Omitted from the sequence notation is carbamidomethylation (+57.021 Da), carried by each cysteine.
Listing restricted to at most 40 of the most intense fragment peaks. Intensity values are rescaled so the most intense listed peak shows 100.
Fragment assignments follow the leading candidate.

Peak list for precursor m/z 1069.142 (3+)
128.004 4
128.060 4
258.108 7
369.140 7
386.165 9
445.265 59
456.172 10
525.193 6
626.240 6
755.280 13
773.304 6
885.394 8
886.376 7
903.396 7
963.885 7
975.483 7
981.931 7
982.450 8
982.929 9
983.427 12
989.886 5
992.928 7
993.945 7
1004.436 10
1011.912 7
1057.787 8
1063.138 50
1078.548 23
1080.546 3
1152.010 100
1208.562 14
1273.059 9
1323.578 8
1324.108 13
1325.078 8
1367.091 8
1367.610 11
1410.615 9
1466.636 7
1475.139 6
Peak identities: 982.93 -> y18++ | 1152.01 -> y21++ | 1208.56 -> y22++ | 1273.06 -> y23++ | 1323.58 -> y24++ | 1367.09 -> y25++ | 1410.62 -> y26++ | 258.11 -> b2 | 386.17 -> b3 | 903.40 -> b8 | 369.14 -> b3-NH3 | 456.17 -> b4-NH3 | 773.30 -> b7-NH3 | 885.39 -> b8-H2O | 886.38 -> b8-NH3 | 982.45 -> b9-H2O | 983.43 -> b9-NH3 | 1063.14 -> precursor-H2O+++
Likeliest peptide: QEQSSTEIPLQAESDQAAEEEAKDEGEEK
Posterior probability: 90%
Modified residues: none | Formula: C129H205N35O60 | Calculated monoisotopic mass: 3204.4066 Da | Intensity explained: 56% | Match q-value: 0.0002 | Protein match: A-kinase anchor protein 12 (Akap12, Q5QD51) | Location: 232-260 | Measured neutral mass: 3204.404 Da

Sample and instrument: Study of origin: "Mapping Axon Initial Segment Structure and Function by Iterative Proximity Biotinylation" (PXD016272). The sample material stems from Rattus norvegicus. Recorded for this sample: strain: Sprague-Dawley; material: primary hippocampal neurons; extract: streptavidin pull-down of biotinylated proteins. Protease used: trypsin. Fragmentation by HCD.